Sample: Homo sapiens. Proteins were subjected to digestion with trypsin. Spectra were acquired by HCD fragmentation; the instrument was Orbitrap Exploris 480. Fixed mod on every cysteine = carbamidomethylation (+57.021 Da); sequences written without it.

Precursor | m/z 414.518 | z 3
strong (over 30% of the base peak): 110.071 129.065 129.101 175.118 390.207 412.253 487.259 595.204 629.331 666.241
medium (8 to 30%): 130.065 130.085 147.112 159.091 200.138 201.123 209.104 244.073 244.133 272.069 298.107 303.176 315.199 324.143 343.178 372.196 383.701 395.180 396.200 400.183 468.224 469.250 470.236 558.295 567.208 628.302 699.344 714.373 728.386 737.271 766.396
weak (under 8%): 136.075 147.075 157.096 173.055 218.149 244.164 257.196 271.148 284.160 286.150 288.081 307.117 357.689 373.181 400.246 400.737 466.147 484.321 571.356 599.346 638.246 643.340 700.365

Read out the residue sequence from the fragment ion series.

The precursor ion (m/z 414.518, charge 3+) has a neutral mass of 1240.532 Da.

We read the y series from the C-terminus, starting from water plus a proton (19.018):
y1 175.118: +156.100 = R
y2 303.176: +128.058 = Q
y3 390.207: +87.031 = S
y4 487.259: +97.052 = P
y5 558.295: +71.036 = A
y6 629.331: +71.036 = A
y7 766.396: +137.065 = H
Subtract the last y ion from the whole peptide (MH+): 475.14 = residues not identified by this step

Result: (475.14 Da)HAAPSQR, incomplete where a mass is shown.

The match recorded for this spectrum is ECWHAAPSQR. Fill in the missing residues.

EC[+57.0215]W accounts for the 475.14 gap (calc. 475.153).
The whole peptide comes to 1240.541 Da, against 1240.532 measured.

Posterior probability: 99%
Explained peaks: immonium H at 110.07; immonium W at 159.09; y_1 at 175.12; y_4²⁺ at 244.13; b_2-H2O at 272.07; y_2-NH3 at 286.15; b_4-H2O²⁺ at 298.11; y_2 at 303.18; WH internal at 324.14; y_3-H2O at 372.20; y_3-NH3 at 373.18; y_7²⁺ at 383.70; y_3 at 390.21; WHA internal at 395.18; y_8-NH3²⁺ at 468.22; y_4-H2O at 469.25; y_4-NH3 at 470.24; y_4 at 487.26; y_5 at 558.30; b_4-H2O at 595.20; y_6 at 629.33; b_5-H2O at 666.24; b_6-H2O at 737.27; y_7 at 766.40